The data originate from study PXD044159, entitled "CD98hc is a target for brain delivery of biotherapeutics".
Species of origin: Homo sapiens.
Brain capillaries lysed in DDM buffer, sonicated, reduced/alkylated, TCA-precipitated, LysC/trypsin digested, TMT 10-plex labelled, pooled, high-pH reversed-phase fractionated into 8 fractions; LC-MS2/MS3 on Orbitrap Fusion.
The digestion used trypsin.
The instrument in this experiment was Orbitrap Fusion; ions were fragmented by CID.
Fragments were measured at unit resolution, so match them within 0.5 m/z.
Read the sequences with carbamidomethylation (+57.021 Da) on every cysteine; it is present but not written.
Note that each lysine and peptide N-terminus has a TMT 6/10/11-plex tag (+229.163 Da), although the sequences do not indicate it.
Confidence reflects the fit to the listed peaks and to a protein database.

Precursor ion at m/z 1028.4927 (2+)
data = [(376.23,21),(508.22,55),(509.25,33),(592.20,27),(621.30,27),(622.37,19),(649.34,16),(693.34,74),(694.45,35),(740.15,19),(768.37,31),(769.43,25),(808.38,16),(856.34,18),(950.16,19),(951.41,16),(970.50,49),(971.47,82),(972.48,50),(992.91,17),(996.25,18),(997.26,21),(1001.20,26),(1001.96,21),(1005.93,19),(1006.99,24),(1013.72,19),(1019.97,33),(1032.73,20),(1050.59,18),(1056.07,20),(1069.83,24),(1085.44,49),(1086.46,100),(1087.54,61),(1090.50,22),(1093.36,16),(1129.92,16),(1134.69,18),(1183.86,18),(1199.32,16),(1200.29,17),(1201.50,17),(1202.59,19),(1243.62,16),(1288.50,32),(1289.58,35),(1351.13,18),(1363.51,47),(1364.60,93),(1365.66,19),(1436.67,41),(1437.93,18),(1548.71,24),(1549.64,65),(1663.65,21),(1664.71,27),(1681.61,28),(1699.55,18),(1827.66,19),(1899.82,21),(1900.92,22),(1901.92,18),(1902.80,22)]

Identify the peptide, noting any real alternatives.
1. YDLFSDDYDTSEK	99%

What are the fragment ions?
y1+: 376.23
b2+: 508.22
y3+: 592.20
b3+: 621.30
y4+: 693.34
y4+ isotope: 694.45
b4+: 768.37
y5+: 808.38
b6+: 970.50
y6+: 971.47
y6+ isotope: 972.48
b7+: 1085.44
y7+: 1086.46
y7+ isotope: 1087.54
y8+: 1201.50
y9+: 1288.50
b9+: 1363.51
y11+: 1548.71
y12+: 1663.65